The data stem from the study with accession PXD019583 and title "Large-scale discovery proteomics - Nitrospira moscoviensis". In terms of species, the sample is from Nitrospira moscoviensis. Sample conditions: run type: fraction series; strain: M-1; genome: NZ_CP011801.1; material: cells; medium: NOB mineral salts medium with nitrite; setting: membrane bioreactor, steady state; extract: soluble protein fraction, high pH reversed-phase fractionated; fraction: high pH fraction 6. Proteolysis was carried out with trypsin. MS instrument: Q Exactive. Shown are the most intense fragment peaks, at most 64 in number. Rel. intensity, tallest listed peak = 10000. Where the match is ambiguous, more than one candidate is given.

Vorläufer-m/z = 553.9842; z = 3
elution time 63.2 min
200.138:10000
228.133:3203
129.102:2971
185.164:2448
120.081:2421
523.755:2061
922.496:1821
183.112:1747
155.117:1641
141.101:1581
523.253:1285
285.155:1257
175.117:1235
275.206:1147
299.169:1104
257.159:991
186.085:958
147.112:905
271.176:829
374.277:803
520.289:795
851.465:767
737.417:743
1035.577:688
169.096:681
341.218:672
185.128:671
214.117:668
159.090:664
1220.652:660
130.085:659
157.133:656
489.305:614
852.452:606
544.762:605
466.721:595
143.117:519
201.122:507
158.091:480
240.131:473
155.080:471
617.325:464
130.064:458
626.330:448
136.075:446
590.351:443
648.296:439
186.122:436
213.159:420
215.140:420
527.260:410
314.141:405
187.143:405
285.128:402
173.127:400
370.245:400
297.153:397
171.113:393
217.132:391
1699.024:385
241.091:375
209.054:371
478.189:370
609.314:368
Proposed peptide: NIIVGGAIANFTDVKK
Conf.: 0.99
Elemental formula: C75H126N20O22
Monoisotopic mass: 1658.9356 Da
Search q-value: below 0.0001
Source protein: ATP-citrate lyase, beta subunit (aclB, A0A0K2G827)
Residues: 315-330
Order taken from the database: N1-I2, G5-A7
Marked peaks: 120.08 immonium F; 129.10 y1-H2O; 130.09 y1-NH3; 147.11 y1; 157.13 AI-CO internal; 158.09 AN-CO internal; 185.13 AI internal; 185.16 IV-CO internal; 186.09 AN internal; 200.14 a2; 213.16 IV internal; 214.12 VGG internal; 228.13 b2; 275.21 y2; 285.16 VGGA internal; 299.17 IAN internal; 341.22 b3; 374.28 y3; 478.19 NFTD internal; 489.31 y4; 590.35 y5; 737.42 y6; 851.47 y7; 922.50 y8; 1035.58 y9; 1220.65 y12